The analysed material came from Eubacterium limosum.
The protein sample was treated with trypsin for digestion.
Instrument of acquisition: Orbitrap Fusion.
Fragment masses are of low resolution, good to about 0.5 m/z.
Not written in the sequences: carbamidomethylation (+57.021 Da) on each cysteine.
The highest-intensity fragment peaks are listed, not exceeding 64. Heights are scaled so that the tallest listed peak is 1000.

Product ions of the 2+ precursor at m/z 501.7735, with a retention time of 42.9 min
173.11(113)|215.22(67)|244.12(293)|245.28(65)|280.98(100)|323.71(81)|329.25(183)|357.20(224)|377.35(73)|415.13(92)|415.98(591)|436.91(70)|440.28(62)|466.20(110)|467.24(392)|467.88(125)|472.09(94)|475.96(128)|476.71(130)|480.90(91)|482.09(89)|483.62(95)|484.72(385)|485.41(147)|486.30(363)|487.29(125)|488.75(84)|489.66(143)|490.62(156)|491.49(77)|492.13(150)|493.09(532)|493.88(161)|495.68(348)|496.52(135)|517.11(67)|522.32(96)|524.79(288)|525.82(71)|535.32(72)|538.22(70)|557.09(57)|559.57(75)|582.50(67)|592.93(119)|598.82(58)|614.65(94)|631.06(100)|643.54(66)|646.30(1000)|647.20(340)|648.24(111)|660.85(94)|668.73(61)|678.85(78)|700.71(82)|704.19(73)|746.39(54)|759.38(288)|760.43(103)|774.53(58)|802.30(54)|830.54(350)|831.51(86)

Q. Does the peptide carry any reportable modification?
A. No.

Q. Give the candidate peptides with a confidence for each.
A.
* TAAICPITR (confidence 99%)

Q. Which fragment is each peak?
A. 486.30 -> y4, 646.30 -> y5, 323.71 -> y5^2+, 759.38 -> y6, 830.54 -> y7, 415.98 -> y7^2+, 173.11 -> b2, 244.12 -> b3, 357.20 -> b4, 517.11 -> b5, 329.25 -> a4, 493.09 -> parent-H2O^2+, 487.29 -> y4 iso1, 647.20 -> y5 iso1, 760.43 -> y6 iso1, 831.51 -> y7 iso1

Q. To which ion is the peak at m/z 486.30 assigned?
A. Identity of m/z 486.30: y4 - the last 4 residues (PITR), charge 1+.